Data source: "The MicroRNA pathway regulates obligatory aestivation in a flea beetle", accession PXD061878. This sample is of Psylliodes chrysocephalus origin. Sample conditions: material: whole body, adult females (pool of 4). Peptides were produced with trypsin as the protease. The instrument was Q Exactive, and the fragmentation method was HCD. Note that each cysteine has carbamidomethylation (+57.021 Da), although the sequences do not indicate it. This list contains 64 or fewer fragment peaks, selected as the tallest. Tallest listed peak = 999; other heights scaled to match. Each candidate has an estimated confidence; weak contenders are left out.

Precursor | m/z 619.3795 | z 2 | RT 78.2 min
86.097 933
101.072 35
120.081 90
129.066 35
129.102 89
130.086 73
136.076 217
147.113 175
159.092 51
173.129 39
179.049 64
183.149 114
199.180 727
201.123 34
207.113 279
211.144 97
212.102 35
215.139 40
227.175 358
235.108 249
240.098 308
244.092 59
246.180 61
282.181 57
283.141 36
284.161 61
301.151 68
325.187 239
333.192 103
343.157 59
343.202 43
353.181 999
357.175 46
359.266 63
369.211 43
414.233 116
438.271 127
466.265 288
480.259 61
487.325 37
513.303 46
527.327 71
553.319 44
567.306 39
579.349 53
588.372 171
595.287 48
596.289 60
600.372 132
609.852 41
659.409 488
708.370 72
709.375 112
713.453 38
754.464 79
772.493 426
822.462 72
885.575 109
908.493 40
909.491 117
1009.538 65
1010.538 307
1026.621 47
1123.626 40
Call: (pyro)-QQLLLATQLVK, 99%
PTMs: cyclisation to pyroglutamate on the N-terminus
Theoretical neutral mass: 1236.7442 Da
Mass error: +0.2 ppm
Backbone bonds with an ion: 9 of 10
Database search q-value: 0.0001
Protein match: T-complex protein 1 subunit epsilon (PSYICH_LOCUS14974, A0A9P0GH00)
Location: 516-526
Neutral mass: 1236.744 Da
Order not shown by the fragments: Q1-Q2
Peak labels: 147.113 (y1) | 246.180 (y2) | 359.266 (y3) | 487.325 (y4) | 588.372 (y5) | 659.409 (y6) | 772.493 (y7) | 885.575 (y8) | 240.098 (b2) | 353.181 (b3) | 466.265 (b4) | 579.349 (b5) | 129.102 (y1-H2O) | 130.086 (y1-NH3) | 212.102 (a2) | 325.187 (a3) | 438.271 (a4) | 283.141 (int(ATQ-H2O)) | 301.151 (int(ATQ)) | 414.233 (int(LATQ)) | 86.097 (L/I immonium) | 101.072 (Q immonium)
Another precursor seems to contribute: LLTSIIDFWK, charge 2, m/z 618.36; its peaks: 227.175 (b2) | 333.192 (y2) | 480.259 (y3) | 595.287 (y4) | 708.370 (y5) | 908.493 (y7) | 1009.538 (y8)